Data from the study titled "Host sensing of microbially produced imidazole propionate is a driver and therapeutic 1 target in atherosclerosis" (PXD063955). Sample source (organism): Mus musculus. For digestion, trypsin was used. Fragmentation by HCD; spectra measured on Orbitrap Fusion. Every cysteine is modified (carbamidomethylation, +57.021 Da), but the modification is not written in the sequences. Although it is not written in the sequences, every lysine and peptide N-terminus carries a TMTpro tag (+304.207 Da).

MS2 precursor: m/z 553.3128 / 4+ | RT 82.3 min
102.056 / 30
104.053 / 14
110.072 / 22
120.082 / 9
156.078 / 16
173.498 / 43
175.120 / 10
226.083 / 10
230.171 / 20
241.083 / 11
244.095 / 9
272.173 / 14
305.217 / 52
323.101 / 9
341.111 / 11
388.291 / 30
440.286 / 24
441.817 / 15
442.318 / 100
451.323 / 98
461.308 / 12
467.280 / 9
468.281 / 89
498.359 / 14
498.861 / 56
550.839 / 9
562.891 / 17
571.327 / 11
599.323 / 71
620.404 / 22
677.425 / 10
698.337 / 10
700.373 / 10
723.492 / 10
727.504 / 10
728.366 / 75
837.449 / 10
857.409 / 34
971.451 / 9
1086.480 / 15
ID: YMEENDQLKK
Probability: 0.99
Modifications: only the fixed ones | Elemental formula: C79[13C]21H163N17[15N]6O29S | Explained intensity: 72% | Bonds covered: 9 of 9 | Order taken from the database: none
Peak labels: {"102.056": "imm(E)", "104.053": "imm(M)", "226.083": "internal-EN-H2O", "244.095": "internal-EN", "305.217": "whole tag", "440.286": "a1", "442.318": "y2^2", "451.323": "y1", "468.281": "b1", "498.861": "y3^2", "562.891": "y4^2", "571.327": "a2", "599.323": "b2", "620.404": "y5^2", "677.425": "y6^2", "700.373": "a3", "728.366": "b3", "857.409": "b4", "971.451": "b5", "1086.480": "b6"}